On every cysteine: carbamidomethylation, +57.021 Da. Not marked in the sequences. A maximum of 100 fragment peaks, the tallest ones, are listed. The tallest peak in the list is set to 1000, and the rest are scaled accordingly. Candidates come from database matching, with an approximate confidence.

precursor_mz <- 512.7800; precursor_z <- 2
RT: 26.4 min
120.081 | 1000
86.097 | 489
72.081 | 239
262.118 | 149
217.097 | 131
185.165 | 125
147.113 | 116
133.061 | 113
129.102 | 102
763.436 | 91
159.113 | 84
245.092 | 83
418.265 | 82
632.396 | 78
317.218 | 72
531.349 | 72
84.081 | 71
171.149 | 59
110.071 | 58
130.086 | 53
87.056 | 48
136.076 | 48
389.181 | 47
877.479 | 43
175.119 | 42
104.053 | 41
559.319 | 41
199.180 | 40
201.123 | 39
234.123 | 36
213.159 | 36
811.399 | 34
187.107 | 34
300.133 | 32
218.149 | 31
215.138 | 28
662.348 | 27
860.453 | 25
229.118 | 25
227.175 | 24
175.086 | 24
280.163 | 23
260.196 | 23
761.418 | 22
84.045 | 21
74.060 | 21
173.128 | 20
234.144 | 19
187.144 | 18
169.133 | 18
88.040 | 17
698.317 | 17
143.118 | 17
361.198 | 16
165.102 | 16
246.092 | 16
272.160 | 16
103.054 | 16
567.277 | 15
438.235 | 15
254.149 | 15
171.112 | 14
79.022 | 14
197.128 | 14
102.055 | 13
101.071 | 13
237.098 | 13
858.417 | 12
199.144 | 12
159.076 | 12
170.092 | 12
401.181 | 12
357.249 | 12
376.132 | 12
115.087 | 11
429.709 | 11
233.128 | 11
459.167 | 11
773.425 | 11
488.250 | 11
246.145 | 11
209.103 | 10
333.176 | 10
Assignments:
y1 147.11
y2 260.20
y3 317.22
y4 418.27
y5 531.35
y6 632.40
y7 763.44
y8 877.48
b2 262.12
y1-H2O 129.10
y1-NH3 130.09
y4-NH3++ 201.12
y8-NH3 860.45
b2-NH3 245.09
b3-NH3 376.13
a2 234.12
internal GL-CO 143.12
internal TG 159.08
internal GL 171.11
internal TL-CO 187.14
internal TL-H2O 197.13
internal TL 215.14
internal NM 246.09
internal LTG-H2O 254.15
internal LTG 272.16
imm(T) 74.06
imm(K-NH3) 84.08
imm(L/I) 86.10
imm(N) 87.06
imm(M) 104.05
imm(F) 120.08
What it could be:
#1 FNMTLTGLK, probability 99%
Theoretical neutral mass: 1023.5423 Da | Matched intensity: 62% | Bond coverage: 8 of 8 | Precursor neutral mass: 1023.545 Da | Residues the ladder does not order: none

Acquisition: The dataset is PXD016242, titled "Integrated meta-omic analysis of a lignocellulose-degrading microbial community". Recorded for this sample: organism: SEM1b microbial consortium (Ruminiclostridium thermocellum, Coprothermobacter proteolyticus, Methanothermobacter thermautotrophicus and others); material: cells from culture; medium: spruce cellulose medium; time: 13 h. The sample was digested using trypsin. Fragment spectra were generated by HCD and measured on Q Exactive.